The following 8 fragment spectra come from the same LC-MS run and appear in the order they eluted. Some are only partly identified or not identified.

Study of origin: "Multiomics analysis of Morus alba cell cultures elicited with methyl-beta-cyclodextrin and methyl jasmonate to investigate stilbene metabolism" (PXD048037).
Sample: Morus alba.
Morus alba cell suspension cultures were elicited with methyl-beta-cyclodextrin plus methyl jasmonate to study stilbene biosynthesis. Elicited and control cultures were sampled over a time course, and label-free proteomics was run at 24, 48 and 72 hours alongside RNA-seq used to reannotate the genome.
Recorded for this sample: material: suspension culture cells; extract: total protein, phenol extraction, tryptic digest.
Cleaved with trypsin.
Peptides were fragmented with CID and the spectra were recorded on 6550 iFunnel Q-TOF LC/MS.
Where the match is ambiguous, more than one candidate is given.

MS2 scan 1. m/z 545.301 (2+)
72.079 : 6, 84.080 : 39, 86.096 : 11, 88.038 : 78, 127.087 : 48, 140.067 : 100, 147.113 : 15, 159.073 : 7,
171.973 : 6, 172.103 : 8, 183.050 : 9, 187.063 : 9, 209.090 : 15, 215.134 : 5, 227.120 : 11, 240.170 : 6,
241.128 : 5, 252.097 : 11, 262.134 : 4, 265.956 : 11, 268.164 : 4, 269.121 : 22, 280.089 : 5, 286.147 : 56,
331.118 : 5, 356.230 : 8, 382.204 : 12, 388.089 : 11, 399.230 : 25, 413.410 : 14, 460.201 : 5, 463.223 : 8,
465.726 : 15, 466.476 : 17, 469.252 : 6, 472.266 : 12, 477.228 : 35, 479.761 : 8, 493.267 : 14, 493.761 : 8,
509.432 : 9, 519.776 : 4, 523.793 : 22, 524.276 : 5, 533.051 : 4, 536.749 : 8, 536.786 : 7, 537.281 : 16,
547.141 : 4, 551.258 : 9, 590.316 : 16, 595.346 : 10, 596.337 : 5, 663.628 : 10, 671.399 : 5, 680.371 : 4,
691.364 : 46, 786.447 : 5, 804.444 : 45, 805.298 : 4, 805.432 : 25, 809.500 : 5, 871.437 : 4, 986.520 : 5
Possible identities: {"NK[+43.0058]ITITNDK": "strong"}
Mods: carbamylation on K2; Formula: C45H80N14O17; Bond coverage: 5 of 8; Measured neutral mass: 1088.587 Da
Peak identities:
72.079 : 6 ?, 84.080 : 39 immonium K-NH3, 86.096 : 11 immonium L/I, 88.038 : 78 immonium D, 127.087 : 48 ?, 140.067 : 100 ?, 147.113 : 15 y1, 159.073 : 7 ?,
171.973 : 6 ?, 172.103 : 8 ?, 183.050 : 9 ?, 187.063 : 9 ?, 209.090 : 15 ?, 215.134 : 5 ?, 227.120 : 11 ?, 240.170 : 6 ?,
241.128 : 5 ?, 252.097 : 11 ?, 262.134 : 4 ?, 265.956 : 11 ?, 268.164 : 4 ?, 269.121 : 22 b2-NH3, 280.089 : 5 ?, 286.147 : 56 b2,
331.118 : 5 ?, 356.230 : 8 ?, 382.204 : 12 b3-NH3, 388.089 : 11 ?, 399.230 : 25 b3, 413.410 : 14 ?, 460.201 : 5 y4-NH3, 463.223 : 8 ?,
465.726 : 15 ?, 466.476 : 17 ?, 469.252 : 6 ?, 472.266 : 12 ?, 477.228 : 35 y4, 479.761 : 8 y8-NH3++, 493.267 : 14 ?, 493.761 : 8 ?,
509.432 : 9 ?, 519.776 : 4 ?, 523.793 : 22 ?, 524.276 : 5 ?, 533.051 : 4 ?, 536.749 : 8 ?, 536.786 : 7 precursor-NH3++, 537.281 : 16 ?,
547.141 : 4 ?, 551.258 : 9 ?, 590.316 : 16 y5, 595.346 : 10 b5-H2O, 596.337 : 5 b5-NH3, 663.628 : 10 ?, 671.399 : 5 ?, 680.371 : 4 ?,
691.364 : 46 y6, 786.447 : 5 y7-H2O, 804.444 : 45 y7, 805.298 : 4 ?, 805.432 : 25 ?, 809.500 : 5 ?, 871.437 : 4 ?, 986.520 : 5 ?

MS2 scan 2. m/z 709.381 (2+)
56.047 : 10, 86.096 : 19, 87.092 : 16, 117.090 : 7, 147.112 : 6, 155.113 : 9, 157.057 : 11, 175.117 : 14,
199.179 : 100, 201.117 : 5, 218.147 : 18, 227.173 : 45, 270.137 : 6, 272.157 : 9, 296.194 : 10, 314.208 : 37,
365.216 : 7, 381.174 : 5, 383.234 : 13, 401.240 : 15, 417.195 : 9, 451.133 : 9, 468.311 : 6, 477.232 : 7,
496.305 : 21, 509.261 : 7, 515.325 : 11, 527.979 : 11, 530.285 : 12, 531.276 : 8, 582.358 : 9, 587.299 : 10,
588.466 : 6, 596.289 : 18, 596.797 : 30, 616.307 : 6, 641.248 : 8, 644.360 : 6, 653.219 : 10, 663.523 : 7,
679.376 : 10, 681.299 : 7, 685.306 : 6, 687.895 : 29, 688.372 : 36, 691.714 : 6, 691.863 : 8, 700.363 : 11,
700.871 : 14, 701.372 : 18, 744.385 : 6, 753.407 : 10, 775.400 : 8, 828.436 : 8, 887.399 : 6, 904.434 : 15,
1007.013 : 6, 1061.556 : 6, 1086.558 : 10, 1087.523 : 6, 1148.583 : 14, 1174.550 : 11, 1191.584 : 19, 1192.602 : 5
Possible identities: {"ILSSIEQK[+43.0058]EEAK": "moderate"}
Measured neutral mass: 1416.747 Da
Peak identities:
56.047 : 10 ?, 86.096 : 19 immonium L/I, 87.092 : 16 ?, 117.090 : 7 ?, 147.112 : 6 y1, 155.113 : 9 ?, 157.057 : 11 ?, 175.117 : 14 ?,
199.179 : 100 a2, 201.117 : 5 ?, 218.147 : 18 y2, 227.173 : 45 b2, 270.137 : 6 ?, 272.157 : 9 ?, 296.194 : 10 b3-H2O, 314.208 : 37 b3,
365.216 : 7 ?, 381.174 : 5 ?, 383.234 : 13 b4-H2O, 401.240 : 15 b4, 417.195 : 9 internal SSIE, 451.133 : 9 ?, 468.311 : 6 ?, 477.232 : 7 ?,
496.305 : 21 b5-H2O, 509.261 : 7 y8++, 515.325 : 11 ?, 527.979 : 11 ?, 530.285 : 12 ?, 531.276 : 8 ?, 582.358 : 9 ?, 587.299 : 10 y10-H2O++,
588.466 : 6 ?, 596.289 : 18 y10++, 596.797 : 30 ?, 616.307 : 6 ?, 641.248 : 8 ?, 644.360 : 6 ?, 653.219 : 10 ?, 663.523 : 7 ?,
679.376 : 10 ?, 681.299 : 7 ?, 685.306 : 6 ?, 687.895 : 29 ?, 688.372 : 36 ?, 691.714 : 6 ?, 691.863 : 8 ?, 700.363 : 11 precursor-H2O++,
700.871 : 14 precursor-NH3++, 701.372 : 18 precursor-NH3++ iso1, 744.385 : 6 ?, 753.407 : 10 b7-H2O, 775.400 : 8 y6, 828.436 : 8 ?, 887.399 : 6 y7-NH3, 904.434 : 15 y7,
1007.013 : 6 ?, 1061.556 : 6 ?, 1086.558 : 10 y9-H2O, 1087.523 : 6 y9-NH3, 1148.583 : 14 ?, 1174.550 : 11 y10-NH3, 1191.584 : 19 y10, 1192.602 : 5 ?

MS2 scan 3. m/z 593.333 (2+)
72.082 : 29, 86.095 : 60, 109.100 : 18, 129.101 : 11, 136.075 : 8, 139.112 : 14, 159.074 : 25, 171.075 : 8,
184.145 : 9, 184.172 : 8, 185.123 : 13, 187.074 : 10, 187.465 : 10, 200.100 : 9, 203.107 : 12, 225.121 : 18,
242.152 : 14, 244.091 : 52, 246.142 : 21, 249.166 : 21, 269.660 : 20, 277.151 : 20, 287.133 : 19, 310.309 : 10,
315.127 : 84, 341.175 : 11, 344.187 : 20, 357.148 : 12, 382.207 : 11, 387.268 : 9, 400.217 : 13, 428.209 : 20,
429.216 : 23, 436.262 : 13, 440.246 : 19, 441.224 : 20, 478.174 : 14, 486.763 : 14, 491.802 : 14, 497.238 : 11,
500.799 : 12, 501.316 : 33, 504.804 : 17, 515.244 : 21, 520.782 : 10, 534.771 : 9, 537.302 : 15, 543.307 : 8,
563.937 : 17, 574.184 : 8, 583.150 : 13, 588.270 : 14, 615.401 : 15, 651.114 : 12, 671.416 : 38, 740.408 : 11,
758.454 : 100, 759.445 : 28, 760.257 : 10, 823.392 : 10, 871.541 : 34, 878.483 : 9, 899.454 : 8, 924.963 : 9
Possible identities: unassigned
Measured neutral mass: 1184.651 Da

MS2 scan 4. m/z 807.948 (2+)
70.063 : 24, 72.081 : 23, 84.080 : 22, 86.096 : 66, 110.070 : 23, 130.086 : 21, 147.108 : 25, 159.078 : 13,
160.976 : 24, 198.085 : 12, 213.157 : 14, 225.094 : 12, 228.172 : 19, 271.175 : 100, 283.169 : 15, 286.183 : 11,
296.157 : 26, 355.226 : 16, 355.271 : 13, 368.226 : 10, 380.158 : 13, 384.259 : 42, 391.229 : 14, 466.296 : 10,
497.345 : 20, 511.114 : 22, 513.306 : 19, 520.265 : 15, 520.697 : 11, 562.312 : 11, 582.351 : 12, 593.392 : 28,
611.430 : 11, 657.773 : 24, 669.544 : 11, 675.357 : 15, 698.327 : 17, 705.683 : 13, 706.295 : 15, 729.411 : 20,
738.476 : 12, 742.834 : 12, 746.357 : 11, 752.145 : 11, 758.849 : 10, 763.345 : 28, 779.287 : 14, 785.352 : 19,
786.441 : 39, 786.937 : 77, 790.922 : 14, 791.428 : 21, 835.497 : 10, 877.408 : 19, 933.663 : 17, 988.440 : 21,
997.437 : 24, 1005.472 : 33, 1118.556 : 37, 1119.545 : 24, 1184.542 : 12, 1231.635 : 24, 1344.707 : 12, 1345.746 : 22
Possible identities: {"VK[+43.0058]LLIQNQDEMIK": "very weak"}
Measured neutral mass: 1613.881 Da
Peak identities:
70.063 : 24 ?, 72.081 : 23 immonium V, 84.080 : 22 immonium K-NH3, 86.096 : 66 immonium L/I, 110.070 : 23 ?, 130.086 : 21 y1-NH3, 147.108 : 25 ?, 159.078 : 13 ?,
160.976 : 24 ?, 198.085 : 12 ?, 213.157 : 14 ?, 225.094 : 12 ?, 228.172 : 19 ?, 271.175 : 100 b2, 283.169 : 15 ?, 286.183 : 11 ?,
296.157 : 26 ?, 355.226 : 16 ?, 355.271 : 13 ?, 368.226 : 10 ?, 380.158 : 13 ?, 384.259 : 42 b3, 391.229 : 14 ?, 466.296 : 10 ?,
497.345 : 20 b4, 511.114 : 22 ?, 513.306 : 19 ?, 520.265 : 15 ?, 520.697 : 11 ?, 562.312 : 11 ?, 582.351 : 12 ?, 593.392 : 28 b5-NH3,
611.430 : 11 ?, 657.773 : 24 ?, 669.544 : 11 ?, 675.357 : 15 ?, 698.327 : 17 ?, 705.683 : 13 ?, 706.295 : 15 ?, 729.411 : 20 ?,
738.476 : 12 b6, 742.834 : 12 ?, 746.357 : 11 ?, 752.145 : 11 ?, 758.849 : 10 ?, 763.345 : 28 ?, 779.287 : 14 ?, 785.352 : 19 ?,
786.441 : 39 ?, 786.937 : 77 ?, 790.922 : 14 ?, 791.428 : 21 ?, 835.497 : 10 b7-NH3, 877.408 : 19 y7, 933.663 : 17 ?, 988.440 : 21 y8-NH3,
997.437 : 24 ?, 1005.472 : 33 y8, 1118.556 : 37 y9, 1119.545 : 24 ?, 1184.542 : 12 ?, 1231.635 : 24 y10, 1344.707 : 12 y11, 1345.746 : 22 ?

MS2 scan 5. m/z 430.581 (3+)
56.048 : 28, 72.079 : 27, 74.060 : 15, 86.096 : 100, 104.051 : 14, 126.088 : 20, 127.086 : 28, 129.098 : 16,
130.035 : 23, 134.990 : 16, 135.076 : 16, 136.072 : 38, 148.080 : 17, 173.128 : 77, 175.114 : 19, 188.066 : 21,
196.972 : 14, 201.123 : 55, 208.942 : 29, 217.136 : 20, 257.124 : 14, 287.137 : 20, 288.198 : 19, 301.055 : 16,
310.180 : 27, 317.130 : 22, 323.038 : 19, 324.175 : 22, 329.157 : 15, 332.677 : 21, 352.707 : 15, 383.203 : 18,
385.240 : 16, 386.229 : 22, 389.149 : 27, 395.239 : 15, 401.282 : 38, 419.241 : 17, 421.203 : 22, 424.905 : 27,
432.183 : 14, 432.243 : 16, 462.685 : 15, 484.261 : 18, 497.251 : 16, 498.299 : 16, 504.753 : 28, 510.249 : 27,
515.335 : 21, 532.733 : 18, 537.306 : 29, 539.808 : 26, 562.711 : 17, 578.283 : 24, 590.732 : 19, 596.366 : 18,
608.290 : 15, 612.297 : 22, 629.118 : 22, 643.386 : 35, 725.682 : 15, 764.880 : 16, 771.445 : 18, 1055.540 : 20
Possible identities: {"SLFK[+43.0058]GAGANILR": "strong"}
Mods: carbamylation on K4; Formula: C57H96N18O16; Bond coverage: 6 of 11; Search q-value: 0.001; Measured neutral mass: 1288.721 Da
Peak identities:
56.048 : 28 ?, 72.079 : 27 ?, 74.060 : 15 ?, 86.096 : 100 immonium L/I, 104.051 : 14 ?, 126.088 : 20 ?, 127.086 : 28 ?, 129.098 : 16 ?,
130.035 : 23 ?, 134.990 : 16 ?, 135.076 : 16 ?, 136.072 : 38 ?, 148.080 : 17 ?, 173.128 : 77 a2, 175.114 : 19 ?, 188.066 : 21 ?,
196.972 : 14 ?, 201.123 : 55 b2, 208.942 : 29 ?, 217.136 : 20 ?, 257.124 : 14 internal GAGA, 287.137 : 20 ?, 288.198 : 19 y2, 301.055 : 16 ?,
310.180 : 27 ?, 317.130 : 22 ?, 323.038 : 19 ?, 324.175 : 22 b6++, 329.157 : 15 ?, 332.677 : 21 ?, 352.707 : 15 ?, 383.203 : 18 ?,
385.240 : 16 ?, 386.229 : 22 y8++, 389.149 : 27 ?, 395.239 : 15 ?, 401.282 : 38 y3, 419.241 : 17 ?, 421.203 : 22 ?, 424.905 : 27 precursor-NH3+++,
432.183 : 14 ?, 432.243 : 16 ?, 462.685 : 15 ?, 484.261 : 18 ?, 497.251 : 16 ?, 498.299 : 16 y4-NH3, 504.753 : 28 ?, 510.249 : 27 ?,
515.335 : 21 y4, 532.733 : 18 ?, 537.306 : 29 ?, 539.808 : 26 ?, 562.711 : 17 ?, 578.283 : 24 ?, 590.732 : 19 ?, 596.366 : 18 ?,
608.290 : 15 ?, 612.297 : 22 ?, 629.118 : 22 ?, 643.386 : 35 y6, 725.682 : 15 ?, 764.880 : 16 ?, 771.445 : 18 y8, 1055.540 : 20 ?

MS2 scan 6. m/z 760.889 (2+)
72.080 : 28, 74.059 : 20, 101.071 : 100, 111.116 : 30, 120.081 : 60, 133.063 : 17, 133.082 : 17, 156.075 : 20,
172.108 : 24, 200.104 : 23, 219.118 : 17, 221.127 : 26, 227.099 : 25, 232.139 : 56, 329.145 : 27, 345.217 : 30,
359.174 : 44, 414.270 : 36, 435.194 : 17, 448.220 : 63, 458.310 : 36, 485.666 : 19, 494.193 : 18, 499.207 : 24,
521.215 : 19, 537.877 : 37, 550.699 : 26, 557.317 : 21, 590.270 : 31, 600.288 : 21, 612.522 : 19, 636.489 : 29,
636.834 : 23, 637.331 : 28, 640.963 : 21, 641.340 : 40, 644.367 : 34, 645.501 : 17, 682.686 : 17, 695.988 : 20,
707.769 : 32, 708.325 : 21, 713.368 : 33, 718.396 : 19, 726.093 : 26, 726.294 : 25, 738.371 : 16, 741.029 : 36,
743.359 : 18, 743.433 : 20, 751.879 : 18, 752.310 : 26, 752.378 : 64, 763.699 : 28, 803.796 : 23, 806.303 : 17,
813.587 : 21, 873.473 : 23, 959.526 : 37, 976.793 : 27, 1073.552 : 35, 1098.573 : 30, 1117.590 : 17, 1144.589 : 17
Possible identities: {"FTQANSEVS[+27.9949]ALLGR": "strong"}
Mods: formylation on S9; Formula: C65H105N19O23; Bond coverage: 9 of 13; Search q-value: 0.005; Measured neutral mass: 1519.763 Da
Peak identities:
72.080 : 28 immonium V, 74.059 : 20 immonium T, 101.071 : 100 immonium Q, 111.116 : 30 ?, 120.081 : 60 immonium F, 133.063 : 17 ?, 133.082 : 17 ?, 156.075 : 20 ?,
172.108 : 24 ?, 200.104 : 23 ?, 219.118 : 17 ?, 221.127 : 26 a2, 227.099 : 25 ?, 232.139 : 56 y2, 329.145 : 27 ?, 345.217 : 30 y3,
359.174 : 44 b3-H2O, 414.270 : 36 ?, 435.194 : 17 ?, 448.220 : 63 b4, 458.310 : 36 y4, 485.666 : 19 ?, 494.193 : 18 ?, 499.207 : 24 ?,
521.215 : 19 ?, 537.877 : 37 ?, 550.699 : 26 ?, 557.317 : 21 ?, 590.270 : 31 ?, 600.288 : 21 ?, 612.522 : 19 ?, 636.489 : 29 ?,
636.834 : 23 y12++, 637.331 : 28 y12++ iso1, 640.963 : 21 ?, 641.340 : 40 ?, 644.367 : 34 y6, 645.501 : 17 ?, 682.686 : 17 ?, 695.988 : 20 ?,
707.769 : 32 ?, 708.325 : 21 ?, 713.368 : 33 ?, 718.396 : 19 ?, 726.093 : 26 ?, 726.294 : 25 ?, 738.371 : 16 ?, 741.029 : 36 ?,
743.359 : 18 ?, 743.433 : 20 y7, 751.879 : 18 precursor-H2O++, 752.310 : 26 ?, 752.378 : 64 precursor-NH3++, 763.699 : 28 ?, 803.796 : 23 ?, 806.303 : 17 ?,
813.587 : 21 ?, 873.473 : 23 ?, 959.526 : 37 y9, 976.793 : 27 ?, 1073.552 : 35 y10, 1098.573 : 30 ?, 1117.590 : 17 ?, 1144.589 : 17 y11

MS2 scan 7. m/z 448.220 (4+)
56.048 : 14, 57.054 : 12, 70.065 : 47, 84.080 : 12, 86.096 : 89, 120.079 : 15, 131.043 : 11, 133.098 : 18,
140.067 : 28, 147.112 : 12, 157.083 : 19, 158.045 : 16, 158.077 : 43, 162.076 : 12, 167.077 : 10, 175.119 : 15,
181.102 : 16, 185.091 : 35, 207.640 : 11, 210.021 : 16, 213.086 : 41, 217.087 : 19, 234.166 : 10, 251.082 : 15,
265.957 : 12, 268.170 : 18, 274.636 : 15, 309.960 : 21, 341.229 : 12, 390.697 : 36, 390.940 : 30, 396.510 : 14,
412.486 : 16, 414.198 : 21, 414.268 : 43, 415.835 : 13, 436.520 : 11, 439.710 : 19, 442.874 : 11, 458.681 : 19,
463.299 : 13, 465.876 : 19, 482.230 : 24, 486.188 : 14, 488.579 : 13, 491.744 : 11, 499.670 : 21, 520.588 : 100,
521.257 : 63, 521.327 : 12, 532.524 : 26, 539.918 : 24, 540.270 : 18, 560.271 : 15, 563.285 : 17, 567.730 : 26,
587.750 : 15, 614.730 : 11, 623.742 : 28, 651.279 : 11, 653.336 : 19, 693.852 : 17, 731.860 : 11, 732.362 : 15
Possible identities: unknown
Measured neutral mass: 1788.851 Da

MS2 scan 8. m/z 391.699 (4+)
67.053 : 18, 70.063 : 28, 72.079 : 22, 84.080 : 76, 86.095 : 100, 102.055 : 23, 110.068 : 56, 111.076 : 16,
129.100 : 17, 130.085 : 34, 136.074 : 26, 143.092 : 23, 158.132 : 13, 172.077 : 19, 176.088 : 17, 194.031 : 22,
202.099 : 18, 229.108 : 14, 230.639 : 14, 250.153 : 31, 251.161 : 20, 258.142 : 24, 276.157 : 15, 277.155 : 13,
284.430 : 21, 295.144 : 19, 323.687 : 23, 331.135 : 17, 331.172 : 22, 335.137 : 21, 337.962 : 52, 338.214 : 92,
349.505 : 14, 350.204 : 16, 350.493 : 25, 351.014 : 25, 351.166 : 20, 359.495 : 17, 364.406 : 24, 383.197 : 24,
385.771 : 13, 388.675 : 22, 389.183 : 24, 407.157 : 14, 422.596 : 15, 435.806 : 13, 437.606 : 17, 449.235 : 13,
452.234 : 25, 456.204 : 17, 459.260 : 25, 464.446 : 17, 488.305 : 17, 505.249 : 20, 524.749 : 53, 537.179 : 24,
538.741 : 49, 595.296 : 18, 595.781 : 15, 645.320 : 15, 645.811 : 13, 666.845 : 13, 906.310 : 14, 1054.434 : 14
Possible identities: not identified
Measured neutral mass: 1562.767 Da